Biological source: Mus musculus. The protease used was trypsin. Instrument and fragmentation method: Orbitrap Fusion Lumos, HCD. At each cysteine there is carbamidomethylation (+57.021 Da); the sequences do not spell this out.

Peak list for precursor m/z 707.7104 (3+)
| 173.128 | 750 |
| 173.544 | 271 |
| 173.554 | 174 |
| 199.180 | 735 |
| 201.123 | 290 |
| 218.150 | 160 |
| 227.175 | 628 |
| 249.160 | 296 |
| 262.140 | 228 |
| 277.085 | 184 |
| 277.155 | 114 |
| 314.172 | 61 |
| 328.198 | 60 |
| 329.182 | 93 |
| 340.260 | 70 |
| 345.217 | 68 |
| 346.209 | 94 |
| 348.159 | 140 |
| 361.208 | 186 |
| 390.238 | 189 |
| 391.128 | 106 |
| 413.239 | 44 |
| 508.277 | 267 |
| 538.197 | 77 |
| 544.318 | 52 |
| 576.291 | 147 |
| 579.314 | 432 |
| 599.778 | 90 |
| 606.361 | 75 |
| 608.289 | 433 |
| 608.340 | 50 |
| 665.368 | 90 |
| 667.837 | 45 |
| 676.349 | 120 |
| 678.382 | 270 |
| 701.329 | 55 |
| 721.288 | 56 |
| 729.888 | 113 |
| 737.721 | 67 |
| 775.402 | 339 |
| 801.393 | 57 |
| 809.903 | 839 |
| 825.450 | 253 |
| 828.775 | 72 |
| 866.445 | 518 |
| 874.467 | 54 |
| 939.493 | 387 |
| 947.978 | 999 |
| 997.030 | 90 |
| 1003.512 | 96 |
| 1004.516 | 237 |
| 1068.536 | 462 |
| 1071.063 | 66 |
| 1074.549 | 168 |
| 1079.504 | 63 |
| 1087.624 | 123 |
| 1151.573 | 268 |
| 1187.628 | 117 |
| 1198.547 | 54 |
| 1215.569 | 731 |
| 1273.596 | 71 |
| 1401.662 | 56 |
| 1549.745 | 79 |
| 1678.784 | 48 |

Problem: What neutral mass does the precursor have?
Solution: Taking the proton mass 1.00728 off the m/z and then multiplying by 3 gives 2120.109 Da.

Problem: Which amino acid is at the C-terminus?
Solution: Lysine (K).

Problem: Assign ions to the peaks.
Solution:
y15++ 947.978
y13++ 809.903
a2 199.180
b2 227.175
y14++ 866.445
y2-NH3 201.123
y16++ 1004.516
b3 390.238
y2 218.150
y9 1087.624
y12++ 729.888
y3 346.209
y3-NH3 329.182
y11++ 665.368
y5 606.361
y3-H2O 328.198
y13-NH3++ 801.393
y9++ 544.318
y10++ 608.340

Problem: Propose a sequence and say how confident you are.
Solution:
1. ILYICENQPLRDFIQAK (prob. 0.99)
Likely interfering peptide: TVM(ox)ENFVAFVDK [z=2] - y2 262.140, b3 348.159, y3 361.208, y4 508.277, y5 579.314, y6 678.382, y7 825.450, y8 939.493, y9 1068.536, y10 1215.569